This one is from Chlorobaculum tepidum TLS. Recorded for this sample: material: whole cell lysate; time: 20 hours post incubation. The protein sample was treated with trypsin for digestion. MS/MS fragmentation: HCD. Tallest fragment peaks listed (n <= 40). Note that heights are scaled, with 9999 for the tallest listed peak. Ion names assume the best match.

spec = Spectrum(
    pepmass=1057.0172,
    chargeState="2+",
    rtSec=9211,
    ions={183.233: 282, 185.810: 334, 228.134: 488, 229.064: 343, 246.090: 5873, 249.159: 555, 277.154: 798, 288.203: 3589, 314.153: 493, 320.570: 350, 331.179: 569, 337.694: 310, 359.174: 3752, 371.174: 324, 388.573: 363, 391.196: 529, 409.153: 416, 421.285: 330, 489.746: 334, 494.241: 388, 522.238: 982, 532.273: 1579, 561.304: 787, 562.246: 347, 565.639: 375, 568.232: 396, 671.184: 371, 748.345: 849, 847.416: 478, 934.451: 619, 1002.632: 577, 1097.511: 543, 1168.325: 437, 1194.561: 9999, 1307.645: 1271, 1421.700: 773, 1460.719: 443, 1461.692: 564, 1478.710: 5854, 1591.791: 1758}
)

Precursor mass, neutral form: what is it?
2112.020 Da, obtained as 2 × (m/z − 1.00728).

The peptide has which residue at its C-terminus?
Residue: arginine (R).

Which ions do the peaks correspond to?
228.134 [int(NI)]; 229.064 [b2-17]; 246.090 [b2]; 249.159 [int(IY-28)]; 277.154 [int(IY)]; 288.203 [y2]; 331.179 [a3]; 359.174 [b3]; 391.196 [int(NIY)]; 494.241 [a4]; 522.238 [b4]; 532.273 [y4]; 748.345 [y6]; 847.416 [y7]; 934.451 [y8]; 1097.511 [y9]; 1194.561 [y10]; 1307.645 [y11]; 1421.700 [y12]; 1461.692 [y13-17]; 1478.710 [y13]; 1591.791 [y14]

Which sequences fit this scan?
MNIYIGNLPYSVTDEDLR (99%)

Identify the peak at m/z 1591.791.
m/z 1591.791 is due to y14, that is, the last 14 residues (IGNLPYSVTDEDLR), charge 1+.

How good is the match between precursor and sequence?
Theory gives m/z 1057.0172; the error is then 0.0 ppm.